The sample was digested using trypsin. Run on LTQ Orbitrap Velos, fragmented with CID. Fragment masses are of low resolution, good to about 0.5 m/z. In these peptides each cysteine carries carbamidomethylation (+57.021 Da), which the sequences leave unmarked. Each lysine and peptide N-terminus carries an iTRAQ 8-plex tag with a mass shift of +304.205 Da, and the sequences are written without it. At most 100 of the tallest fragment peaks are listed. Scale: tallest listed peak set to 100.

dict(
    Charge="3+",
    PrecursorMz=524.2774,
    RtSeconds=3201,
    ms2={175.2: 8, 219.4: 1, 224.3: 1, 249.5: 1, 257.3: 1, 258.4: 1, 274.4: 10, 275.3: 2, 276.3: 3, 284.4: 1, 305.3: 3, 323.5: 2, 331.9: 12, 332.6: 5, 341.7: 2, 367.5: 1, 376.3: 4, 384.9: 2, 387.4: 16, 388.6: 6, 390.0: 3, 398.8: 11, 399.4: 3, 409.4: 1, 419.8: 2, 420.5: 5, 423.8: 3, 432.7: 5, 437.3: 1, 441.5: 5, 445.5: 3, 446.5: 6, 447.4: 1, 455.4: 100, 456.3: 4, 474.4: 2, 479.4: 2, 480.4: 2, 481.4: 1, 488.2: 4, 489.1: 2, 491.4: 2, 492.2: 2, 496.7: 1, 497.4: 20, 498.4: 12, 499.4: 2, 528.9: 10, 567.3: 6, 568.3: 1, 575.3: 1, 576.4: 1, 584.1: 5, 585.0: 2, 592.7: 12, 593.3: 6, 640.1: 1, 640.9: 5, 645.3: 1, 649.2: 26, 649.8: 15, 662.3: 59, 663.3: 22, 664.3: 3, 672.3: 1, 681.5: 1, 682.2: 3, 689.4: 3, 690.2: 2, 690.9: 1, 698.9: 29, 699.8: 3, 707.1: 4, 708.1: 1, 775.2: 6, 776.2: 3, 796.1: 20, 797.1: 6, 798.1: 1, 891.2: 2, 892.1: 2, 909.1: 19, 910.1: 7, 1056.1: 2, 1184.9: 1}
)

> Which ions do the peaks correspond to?
455.4 is b5++, 662.3 is y5+, 698.9 is b9++, 649.2 is b8++, 663.3 is y5+ 13C, 497.4 is y4-H2O+, 796.1 is b4+, 387.4 is y3+, 331.9 is y5++, 592.7 is b7++, 398.8 is b4++, 274.4 is y2+, 528.9 is b6++, 175.2 is y1+, 797.1 is b4+ 13C, 567.3 is b2+, 682.2 is b3+, 445.5 is y7++, 568.3 is b2+ 13C

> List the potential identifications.
DM(ox)DNLFQLVR (prob. 99%)